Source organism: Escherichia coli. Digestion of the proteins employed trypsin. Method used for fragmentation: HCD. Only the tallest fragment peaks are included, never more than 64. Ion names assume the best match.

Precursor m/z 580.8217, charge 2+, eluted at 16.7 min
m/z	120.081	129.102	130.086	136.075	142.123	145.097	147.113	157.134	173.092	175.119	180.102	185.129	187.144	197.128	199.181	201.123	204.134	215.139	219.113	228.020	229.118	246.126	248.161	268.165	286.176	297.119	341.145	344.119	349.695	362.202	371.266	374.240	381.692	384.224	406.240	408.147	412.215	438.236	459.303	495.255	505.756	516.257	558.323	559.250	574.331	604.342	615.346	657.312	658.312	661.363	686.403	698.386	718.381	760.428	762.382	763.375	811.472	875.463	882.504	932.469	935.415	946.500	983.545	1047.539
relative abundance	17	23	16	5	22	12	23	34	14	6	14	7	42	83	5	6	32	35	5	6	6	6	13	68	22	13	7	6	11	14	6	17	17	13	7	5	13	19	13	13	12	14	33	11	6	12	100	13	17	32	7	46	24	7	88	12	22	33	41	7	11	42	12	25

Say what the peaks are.
y7 615.346 | y8 762.382 | b2-18 197.128 | b3-18 268.165 | y8-64 698.386 | y10 946.500 | a2 187.144 | y10-64 882.504 | b2 215.139 | AI-28 internal 157.134 | y6 558.323 | y9 875.463 | y2 204.134 | y1 147.113 | y1-18 129.102 | y9-64 811.472 | b3 286.176 | y9^2+ 438.236 | y8^2+ 381.692 | y4 374.240 | y1-17 130.086 | TA internal 173.092 | PSGIG internal 412.215 | TA-28 internal 145.097 | y11-64 983.545 | y8-64^2+ 349.695 | AI internal 185.129 | y9-64^2+ 406.240

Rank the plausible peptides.
1. ITAIM[+15.9949]GPSGIGK | very high, 99%

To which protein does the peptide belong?
Intermembrane phospholipid transport system ATP-binding protein MlaF (mlaF, P63388), residues 36 to 47.

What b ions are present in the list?
b2 and b3.

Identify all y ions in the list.
y1, y2, y4, y6, y7, y8, y9 and y10.

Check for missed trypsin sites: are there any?
It has none.